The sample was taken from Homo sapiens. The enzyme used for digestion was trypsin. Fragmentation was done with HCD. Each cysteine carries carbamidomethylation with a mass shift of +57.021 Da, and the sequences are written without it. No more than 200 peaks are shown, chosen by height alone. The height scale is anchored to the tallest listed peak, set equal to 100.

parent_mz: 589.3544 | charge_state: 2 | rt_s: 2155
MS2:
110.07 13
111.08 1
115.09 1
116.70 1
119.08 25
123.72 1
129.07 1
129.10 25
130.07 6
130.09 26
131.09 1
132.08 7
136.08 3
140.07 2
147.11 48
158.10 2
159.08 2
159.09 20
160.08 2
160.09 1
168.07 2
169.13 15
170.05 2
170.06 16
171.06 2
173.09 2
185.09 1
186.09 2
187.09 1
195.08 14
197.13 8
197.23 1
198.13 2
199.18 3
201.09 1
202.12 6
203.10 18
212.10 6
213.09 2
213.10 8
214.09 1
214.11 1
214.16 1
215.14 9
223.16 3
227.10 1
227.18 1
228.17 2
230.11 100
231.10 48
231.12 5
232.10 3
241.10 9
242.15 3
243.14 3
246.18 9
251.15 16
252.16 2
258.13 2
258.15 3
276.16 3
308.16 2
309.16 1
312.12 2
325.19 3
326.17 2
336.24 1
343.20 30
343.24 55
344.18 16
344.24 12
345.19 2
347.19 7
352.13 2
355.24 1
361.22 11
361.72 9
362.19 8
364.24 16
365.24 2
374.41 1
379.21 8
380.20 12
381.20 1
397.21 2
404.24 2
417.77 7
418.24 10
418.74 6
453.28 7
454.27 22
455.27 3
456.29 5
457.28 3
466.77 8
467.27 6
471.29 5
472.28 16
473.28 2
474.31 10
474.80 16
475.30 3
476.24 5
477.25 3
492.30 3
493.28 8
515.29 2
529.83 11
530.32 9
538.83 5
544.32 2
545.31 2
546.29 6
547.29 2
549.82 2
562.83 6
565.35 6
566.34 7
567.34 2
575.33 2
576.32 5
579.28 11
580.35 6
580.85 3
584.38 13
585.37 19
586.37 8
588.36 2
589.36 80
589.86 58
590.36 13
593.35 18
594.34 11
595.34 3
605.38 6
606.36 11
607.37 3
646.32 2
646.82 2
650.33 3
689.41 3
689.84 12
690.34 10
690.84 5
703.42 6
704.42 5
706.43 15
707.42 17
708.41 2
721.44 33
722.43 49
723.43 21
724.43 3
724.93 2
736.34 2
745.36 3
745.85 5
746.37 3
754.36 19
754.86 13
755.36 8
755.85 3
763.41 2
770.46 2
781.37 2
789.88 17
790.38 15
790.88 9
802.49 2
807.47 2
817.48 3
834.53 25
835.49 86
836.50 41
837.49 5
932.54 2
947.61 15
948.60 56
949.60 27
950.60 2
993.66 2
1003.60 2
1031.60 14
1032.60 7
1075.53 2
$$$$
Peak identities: [(147.11, "y1"), (246.18, "y2"), (343.24, "y3"), (472.28, "y4"), (585.37, "y5"), (722.43, "y6"), (361.72, "y6^2"), (948.60, "y8"), (474.80, "y8^2"), (538.83, "y9^2"), (230.11, "b2"), (343.20, "b3"), (456.29, "b4"), (593.35, "b5"), (706.43, "b6"), (418.24, "b7^2"), (932.54, "b8"), (466.77, "b8^2"), (1031.60, "b9"), (129.10, "y1-18"), (130.09, "y1-17"), (228.17, "y2-18"), (454.27, "y4-18"), (212.10, "b2-18"), (213.09, "b2-17"), (325.19, "b3-18"), (326.17, "b3-17"), (575.33, "b5-18"), (576.32, "b5-17"), (689.41, "b6-17"), (202.12, "a2"), (565.35, "a5"), (1003.60, "a9"), (580.35, "parent-18^2"), (589.36, "parent^2"), (169.13, "internal-PV-28"), (197.13, "internal-PV"), (199.18, "internal-IL-28"), (214.16, "internal-QI-28"), (215.14, "internal-IQ(deam)-28"), (223.16, "internal-LH-28"), (227.10, "internal-Q(deam)P"), (227.18, "internal-IL"), (242.15, "internal-QI"), (243.14, "internal-IQ(deam)"), (251.15, "internal-LH"), (355.24, "internal-QIL"), (364.24, "internal-ILH"), (380.20, "internal-HIQ(deam)"), (492.30, "internal-QILH"), (493.28, "internal-LHIQ(deam)"), (110.07, "imm(H)"), (111.08, "imm(H) isotope"), (131.09, "y1-17 isotope"), (198.13, "internal-PV isotope"), (231.12, "b2 isotope"), (252.16, "internal-LH isotope"), (344.24, "y3 isotope"), (365.24, "internal-ILH isotope"), (418.74, "b7^2 isotope"), (455.27, "y4-18 isotope"), (467.27, "b8^2 isotope"), (473.28, "y4 isotope"), (475.30, "y8^2 isotope"), (580.85, "parent-18^2 isotope"), (586.37, "y5 isotope"), (589.86, "parent^2 isotope"), (590.36, "parent^2 2nd isotope"), (723.43, "y6 isotope"), (724.43, "y6 2nd isotope"), (949.60, "y8 isotope"), (950.60, "y8 2nd isotope")]
ID: TQILHIQ(deam)PVK (prob. 60%); or TQ(deam)ILHIQPVK (prob. 40%)
Same sequence; the site is what is uncertain.
Source protein: tRNA wybutosine-synthesizing protein 2 homolog (TRMT12, Q53H54)
Protein positions: 417-426